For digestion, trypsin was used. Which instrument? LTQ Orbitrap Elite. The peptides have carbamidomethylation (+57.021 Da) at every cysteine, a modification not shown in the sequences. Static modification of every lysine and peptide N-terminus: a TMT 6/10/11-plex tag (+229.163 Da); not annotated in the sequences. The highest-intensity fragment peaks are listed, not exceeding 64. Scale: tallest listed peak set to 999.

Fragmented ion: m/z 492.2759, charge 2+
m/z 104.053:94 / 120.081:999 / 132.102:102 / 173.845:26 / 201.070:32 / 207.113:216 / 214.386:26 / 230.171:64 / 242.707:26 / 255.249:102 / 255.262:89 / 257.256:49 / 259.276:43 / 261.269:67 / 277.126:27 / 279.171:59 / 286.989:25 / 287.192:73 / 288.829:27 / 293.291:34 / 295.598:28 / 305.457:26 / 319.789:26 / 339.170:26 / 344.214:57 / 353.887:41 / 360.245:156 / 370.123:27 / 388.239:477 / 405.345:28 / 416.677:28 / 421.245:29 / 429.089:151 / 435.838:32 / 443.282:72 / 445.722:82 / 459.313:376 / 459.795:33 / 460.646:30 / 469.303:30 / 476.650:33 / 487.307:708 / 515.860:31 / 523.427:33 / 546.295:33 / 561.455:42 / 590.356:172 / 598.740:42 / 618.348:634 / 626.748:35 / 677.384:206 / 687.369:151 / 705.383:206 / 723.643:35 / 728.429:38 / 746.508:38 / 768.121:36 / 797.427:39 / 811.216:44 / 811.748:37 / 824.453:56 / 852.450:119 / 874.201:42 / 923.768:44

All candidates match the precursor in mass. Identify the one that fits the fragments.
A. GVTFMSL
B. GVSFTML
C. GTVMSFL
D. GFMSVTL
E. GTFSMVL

C - GTVMSFL. Count the b and y ions that match: 4 for A, 3 for B, 8 for C, 3 for D and 4 for E.

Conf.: firm
Matched peaks: 104.053 M immonium, 120.081 F immonium, 132.102 y1, 230.171 whole tag, 279.171 y2, 287.192 b1, 360.245 a2, 388.239 b2, 459.313 a3, 487.307 b3, 590.356 a4, 618.348 b4, 677.384 a5, 687.369 b5-H2O, 705.383 b5, 824.453 a6, 852.450 b6